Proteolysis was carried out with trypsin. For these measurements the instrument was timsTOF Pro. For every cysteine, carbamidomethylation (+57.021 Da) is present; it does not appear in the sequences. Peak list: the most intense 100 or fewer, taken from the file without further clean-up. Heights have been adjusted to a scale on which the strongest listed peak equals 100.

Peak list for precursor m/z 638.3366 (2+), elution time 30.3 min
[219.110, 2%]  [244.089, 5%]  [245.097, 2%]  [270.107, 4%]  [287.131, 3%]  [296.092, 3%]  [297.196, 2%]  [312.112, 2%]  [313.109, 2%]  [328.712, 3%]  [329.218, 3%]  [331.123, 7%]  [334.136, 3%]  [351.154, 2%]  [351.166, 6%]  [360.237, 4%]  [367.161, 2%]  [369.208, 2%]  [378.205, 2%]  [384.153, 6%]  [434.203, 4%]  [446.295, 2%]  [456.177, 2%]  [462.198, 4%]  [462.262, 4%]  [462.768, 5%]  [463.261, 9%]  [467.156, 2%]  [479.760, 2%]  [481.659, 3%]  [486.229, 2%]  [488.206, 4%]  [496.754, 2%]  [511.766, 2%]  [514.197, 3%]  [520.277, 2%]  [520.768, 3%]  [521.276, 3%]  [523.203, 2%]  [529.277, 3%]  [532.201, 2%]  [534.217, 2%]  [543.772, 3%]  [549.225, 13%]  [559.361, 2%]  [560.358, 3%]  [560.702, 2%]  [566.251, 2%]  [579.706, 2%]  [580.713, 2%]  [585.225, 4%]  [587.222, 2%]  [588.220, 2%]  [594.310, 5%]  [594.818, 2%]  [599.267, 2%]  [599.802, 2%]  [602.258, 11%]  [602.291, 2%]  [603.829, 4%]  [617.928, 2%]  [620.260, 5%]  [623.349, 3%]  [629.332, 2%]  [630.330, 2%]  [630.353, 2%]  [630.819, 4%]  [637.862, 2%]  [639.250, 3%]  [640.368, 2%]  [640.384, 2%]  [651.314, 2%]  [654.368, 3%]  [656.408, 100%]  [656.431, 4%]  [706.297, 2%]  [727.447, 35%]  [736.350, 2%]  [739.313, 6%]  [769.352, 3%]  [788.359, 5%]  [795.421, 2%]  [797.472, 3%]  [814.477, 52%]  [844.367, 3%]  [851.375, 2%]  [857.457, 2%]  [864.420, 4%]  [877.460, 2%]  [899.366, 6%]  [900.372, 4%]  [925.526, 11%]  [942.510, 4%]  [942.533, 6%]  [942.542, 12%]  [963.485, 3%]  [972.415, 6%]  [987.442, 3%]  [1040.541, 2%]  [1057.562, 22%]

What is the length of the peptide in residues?
12 residues.

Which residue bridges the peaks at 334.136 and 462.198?
Taking the difference yields 128.062, in agreement with glutamine (Q), residue mass 128.059.

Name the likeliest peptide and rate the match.
AFDQSAPISAIR [very strong]

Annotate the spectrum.
y6 = 656.408, y8 = 814.477, y7 = 727.447, y10 = 1057.562, b5 = 549.225, b6-H2O = 602.258, y9-NH3 = 925.526, y9-NH3++ = 463.261, internal DQS = 331.123, y9 = 942.533, y11-NH3++ = 594.310, b6 = 620.260, y9-H2O++ = 462.768, b4 = 462.198, a4 = 434.203, b3 = 334.136, y6++ = 328.712, y10++ = 529.277, y10-NH3++ = 520.768, y10-NH3 = 1040.541, b5-NH3 = 532.201, b2 = 219.110, y5 = 559.361, y10-H2O++ = 520.277, precursor-H2O++ = 629.332

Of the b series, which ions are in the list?
b2, b3, b4, b5 and b6.

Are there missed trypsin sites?
No missed sites.

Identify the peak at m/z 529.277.
m/z 529.277 corresponds to y10++, i.e. the last 10 residues (DQSAPISAIR), charge 2+.